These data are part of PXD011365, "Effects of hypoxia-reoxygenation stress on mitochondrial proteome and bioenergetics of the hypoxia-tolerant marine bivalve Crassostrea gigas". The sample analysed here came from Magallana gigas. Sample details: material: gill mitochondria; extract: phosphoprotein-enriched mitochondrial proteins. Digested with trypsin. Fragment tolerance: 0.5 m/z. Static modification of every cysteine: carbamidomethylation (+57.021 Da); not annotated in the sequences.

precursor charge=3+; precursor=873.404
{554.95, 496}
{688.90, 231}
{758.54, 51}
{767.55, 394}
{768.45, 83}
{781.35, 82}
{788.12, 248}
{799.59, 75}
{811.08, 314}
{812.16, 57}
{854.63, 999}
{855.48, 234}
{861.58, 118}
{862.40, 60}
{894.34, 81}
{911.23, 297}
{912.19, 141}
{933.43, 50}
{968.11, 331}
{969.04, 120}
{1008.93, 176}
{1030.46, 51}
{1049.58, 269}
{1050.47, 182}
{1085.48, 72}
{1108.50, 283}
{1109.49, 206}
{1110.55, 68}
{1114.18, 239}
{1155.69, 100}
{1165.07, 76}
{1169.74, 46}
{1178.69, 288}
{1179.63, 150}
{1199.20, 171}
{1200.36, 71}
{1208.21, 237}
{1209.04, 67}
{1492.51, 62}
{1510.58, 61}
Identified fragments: 554.95 = y11 2+, 758.54 = y15-H2O 2+, 767.55 = y15 2+, 781.35 = b6-NH3, 811.08 = y16 2+, 854.63 = y17 2+, 894.34 = b7-NH3, 911.23 = y18 2+ or b7, 968.11 = y19 2+, 1049.58 = y20 2+, 1085.48 = b9, 1108.50 = y11, 1109.49 = y11 M+1, 1114.18 = y21 2+, 1169.74 = y22-H2O 2+, 1178.69 = y22 2+, 1492.51 = b13-H2O, 1510.58 = b13
Likeliest peptide: MMEEYNISSPQTVPATGPHGMVNK 90%
Modifications: none
Molecular formula: C111H176N30O37S3
Bond coverage: 8 of 23
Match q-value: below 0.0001
Observed mass: 2617.190 Da
Residues whose order the peaks leave open: N6-I7, P10-V13, P14-K24